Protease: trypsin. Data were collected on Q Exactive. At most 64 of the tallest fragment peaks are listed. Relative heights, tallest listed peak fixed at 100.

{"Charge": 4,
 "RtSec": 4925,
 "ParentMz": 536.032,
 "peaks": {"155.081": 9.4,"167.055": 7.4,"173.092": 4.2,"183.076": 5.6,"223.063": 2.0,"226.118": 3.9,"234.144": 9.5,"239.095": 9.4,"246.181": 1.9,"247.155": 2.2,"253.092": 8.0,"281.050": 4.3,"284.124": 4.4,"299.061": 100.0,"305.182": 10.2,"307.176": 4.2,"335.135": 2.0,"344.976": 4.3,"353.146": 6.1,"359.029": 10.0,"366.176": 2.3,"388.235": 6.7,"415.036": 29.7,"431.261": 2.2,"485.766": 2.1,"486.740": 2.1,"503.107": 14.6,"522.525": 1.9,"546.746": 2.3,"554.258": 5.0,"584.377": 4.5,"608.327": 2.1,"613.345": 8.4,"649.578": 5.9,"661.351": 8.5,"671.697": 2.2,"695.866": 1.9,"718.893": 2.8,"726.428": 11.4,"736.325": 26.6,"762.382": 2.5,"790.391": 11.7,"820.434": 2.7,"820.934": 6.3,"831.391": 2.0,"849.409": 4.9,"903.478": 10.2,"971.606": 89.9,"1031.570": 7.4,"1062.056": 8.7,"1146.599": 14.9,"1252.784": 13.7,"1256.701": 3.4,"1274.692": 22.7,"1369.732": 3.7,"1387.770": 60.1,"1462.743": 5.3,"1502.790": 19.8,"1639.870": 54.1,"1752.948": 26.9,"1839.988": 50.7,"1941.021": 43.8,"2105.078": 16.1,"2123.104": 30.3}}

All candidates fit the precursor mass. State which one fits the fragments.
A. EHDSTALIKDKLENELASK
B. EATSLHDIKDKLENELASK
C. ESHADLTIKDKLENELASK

(B)

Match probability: 99%
Ions assigned: y2 at 234.144, y3 at 305.182, y6 at 661.351, y7 at 790.391, y8 at 903.478, y9 at 1031.570, y10 at 1146.599, y11 at 1274.692, y12 at 1387.770, y13 at 1502.790, y14 at 1639.870, y14++ at 820.434, y15 at 1752.948, y16 at 1839.988, y17 at 1941.021, b2-H2O at 183.076, b3-H2O at 284.124, b7-H2O at 736.325, b8-H2O at 849.409, b13-H2O at 1462.743, a2 at 173.092, internal HD at 253.092, internal LHD at 366.176